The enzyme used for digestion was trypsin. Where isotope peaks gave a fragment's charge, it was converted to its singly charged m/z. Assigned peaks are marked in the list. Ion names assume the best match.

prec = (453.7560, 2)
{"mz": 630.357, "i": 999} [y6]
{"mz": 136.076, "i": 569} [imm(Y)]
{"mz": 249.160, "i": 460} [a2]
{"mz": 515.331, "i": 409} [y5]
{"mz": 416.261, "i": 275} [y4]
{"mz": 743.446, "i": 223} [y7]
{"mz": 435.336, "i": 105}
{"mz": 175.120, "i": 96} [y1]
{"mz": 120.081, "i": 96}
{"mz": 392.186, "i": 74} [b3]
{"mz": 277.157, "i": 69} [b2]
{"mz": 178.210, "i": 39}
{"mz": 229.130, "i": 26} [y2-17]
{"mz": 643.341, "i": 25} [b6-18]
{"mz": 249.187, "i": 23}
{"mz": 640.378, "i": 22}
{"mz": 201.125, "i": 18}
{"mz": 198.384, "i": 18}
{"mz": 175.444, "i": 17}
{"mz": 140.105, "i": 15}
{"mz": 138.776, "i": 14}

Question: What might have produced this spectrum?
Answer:
1. YLDVGLAR [high]

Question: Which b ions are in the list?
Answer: b2 and b3.

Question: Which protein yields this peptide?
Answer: Large ribosomal subunit protein uL18 (LOC118262797, A0A2H1W0H4, Spodoptera frugiperda), residues 145 to 152 (not unique: other genes encoding it, 1).

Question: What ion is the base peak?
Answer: m/z 630.357 = y6; the last 6 residues (DVGLAR), charge 1+.